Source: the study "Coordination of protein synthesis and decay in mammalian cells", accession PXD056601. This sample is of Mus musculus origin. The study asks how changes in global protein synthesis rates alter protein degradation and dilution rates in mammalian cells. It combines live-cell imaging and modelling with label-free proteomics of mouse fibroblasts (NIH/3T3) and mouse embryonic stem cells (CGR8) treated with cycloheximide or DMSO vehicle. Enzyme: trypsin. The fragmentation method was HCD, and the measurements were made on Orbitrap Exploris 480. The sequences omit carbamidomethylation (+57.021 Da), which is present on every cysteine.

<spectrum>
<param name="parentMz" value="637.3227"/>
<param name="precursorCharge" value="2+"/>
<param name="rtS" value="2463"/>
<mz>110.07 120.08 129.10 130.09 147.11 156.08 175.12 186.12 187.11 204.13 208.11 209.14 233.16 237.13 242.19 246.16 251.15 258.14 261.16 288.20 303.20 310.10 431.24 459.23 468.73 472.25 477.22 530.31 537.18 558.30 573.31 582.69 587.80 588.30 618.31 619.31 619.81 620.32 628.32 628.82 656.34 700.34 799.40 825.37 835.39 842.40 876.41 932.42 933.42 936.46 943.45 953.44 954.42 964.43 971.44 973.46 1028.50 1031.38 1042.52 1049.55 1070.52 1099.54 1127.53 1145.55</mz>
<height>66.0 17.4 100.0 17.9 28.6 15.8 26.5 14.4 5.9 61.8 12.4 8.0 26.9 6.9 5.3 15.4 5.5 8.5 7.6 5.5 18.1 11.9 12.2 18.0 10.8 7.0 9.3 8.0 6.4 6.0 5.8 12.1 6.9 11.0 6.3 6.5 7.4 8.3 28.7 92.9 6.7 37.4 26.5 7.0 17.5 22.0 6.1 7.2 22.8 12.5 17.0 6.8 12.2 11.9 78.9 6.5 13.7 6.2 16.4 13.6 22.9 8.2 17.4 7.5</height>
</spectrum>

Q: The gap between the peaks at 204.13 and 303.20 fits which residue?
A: Delta = 99.07; match: valine (V) (residue mass 99.07).

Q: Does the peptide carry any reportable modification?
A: Modifications to report: none.

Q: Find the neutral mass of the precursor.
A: Computed: 1272.631 Da. Method: (m/z − 1.00728) × 2.

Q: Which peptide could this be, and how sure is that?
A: QLREEGEEVGK
Match confidence: firm

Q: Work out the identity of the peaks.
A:
- 147.11: y1
- 204.13: y2
- 303.20: y3
- 618.31: y6
- 656.34: b5
- 842.40: b7
- 971.44: b8
- 1070.52: b9
- 1127.53: b10
- 129.10: y1-H2O
- 130.09: y1-NH3
- 186.12: y2-H2O
- 187.11: y2-NH3
- 825.37: b7-NH3
- 953.44: b8-H2O
- 954.42: b8-NH3
- 477.22: b8-H2O^2
- 943.45: a8
- 1042.52: a9
- 1099.54: a10
- 628.32: precursor-H2O^2

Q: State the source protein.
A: Coiled-coil domain-containing protein 12 (Ccdc12, Q8R344), residues 43 to 53.